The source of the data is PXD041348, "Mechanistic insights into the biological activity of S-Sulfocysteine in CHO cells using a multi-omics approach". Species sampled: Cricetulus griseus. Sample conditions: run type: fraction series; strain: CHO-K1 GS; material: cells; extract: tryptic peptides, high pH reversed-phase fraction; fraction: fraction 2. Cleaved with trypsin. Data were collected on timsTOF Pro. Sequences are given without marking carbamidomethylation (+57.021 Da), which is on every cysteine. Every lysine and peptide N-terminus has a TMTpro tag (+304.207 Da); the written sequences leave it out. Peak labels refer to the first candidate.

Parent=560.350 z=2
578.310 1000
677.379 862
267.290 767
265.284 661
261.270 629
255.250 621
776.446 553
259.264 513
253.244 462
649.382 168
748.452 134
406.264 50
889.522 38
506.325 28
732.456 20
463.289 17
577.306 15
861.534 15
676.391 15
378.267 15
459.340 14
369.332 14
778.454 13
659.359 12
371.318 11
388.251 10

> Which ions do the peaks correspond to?
b1 +T: 406.264
b2 +G: 463.289
b3 +D: 578.310
b4 +V: 677.379
b5 +V: 776.446
b6 +I: 889.522
b4-H2O: 659.359
a1: 378.267
a4: 649.382
a5: 748.452
a6: 861.534

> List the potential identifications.
TGDVVIVL, probability 98%

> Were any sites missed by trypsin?
There are none.